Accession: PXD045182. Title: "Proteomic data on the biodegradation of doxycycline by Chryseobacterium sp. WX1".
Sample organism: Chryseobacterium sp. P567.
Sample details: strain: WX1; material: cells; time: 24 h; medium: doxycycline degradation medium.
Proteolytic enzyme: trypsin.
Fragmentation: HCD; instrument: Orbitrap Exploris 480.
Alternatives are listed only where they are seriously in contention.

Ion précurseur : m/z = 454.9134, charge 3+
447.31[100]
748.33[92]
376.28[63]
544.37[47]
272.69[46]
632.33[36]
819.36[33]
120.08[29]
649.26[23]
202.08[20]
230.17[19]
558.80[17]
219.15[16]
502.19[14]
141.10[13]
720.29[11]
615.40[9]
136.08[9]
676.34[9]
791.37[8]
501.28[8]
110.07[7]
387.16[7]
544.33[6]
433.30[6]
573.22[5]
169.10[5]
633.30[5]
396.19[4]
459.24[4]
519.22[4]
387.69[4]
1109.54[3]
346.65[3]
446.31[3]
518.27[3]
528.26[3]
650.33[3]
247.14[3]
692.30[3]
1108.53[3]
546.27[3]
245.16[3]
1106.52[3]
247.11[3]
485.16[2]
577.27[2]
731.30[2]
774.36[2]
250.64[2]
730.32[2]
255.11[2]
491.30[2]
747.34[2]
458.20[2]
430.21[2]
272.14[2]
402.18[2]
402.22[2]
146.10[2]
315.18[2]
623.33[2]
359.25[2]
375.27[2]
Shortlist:
  VFDRDDAPAK(tmt) 99%
Modified residues: a TMT 6/10/11-plex tag on K10; Elemental formula: C57[13C]4H96N15[15N]O19; Calculated mass: 1361.7142 Da; Error: +3.0 ppm; Bonds covered: 9 of 9; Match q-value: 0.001; Measured neutral mass: 1361.718 Da; Order not shown by the fragments: none
Peak assignments: 120.08 (Imm-F); 141.10 (int. AP-CO); 169.10 (int. AP); 219.15 (a2); 230.17 (intact tag); 247.14 (b2); 250.64 (b4-H2O++); 272.14 (int. DR); 272.69 (y3++); 359.25 (y1-NH3); 376.28 (y1); 387.16 (int. DRD); 447.31 (y2); 458.20 (int. RDDA); 501.28 (y7++); 502.19 (int. DRDD); 518.27 (b4); 544.37 (y3); 558.80 (y8++); 615.40 (y4); 623.33 (y9-H2O++); 632.33 (y9++); 633.30 (b5); 730.32 (b6-H2O); 731.30 (b6-NH3); 748.33 (b6); 791.37 (a7); 819.36 (b7)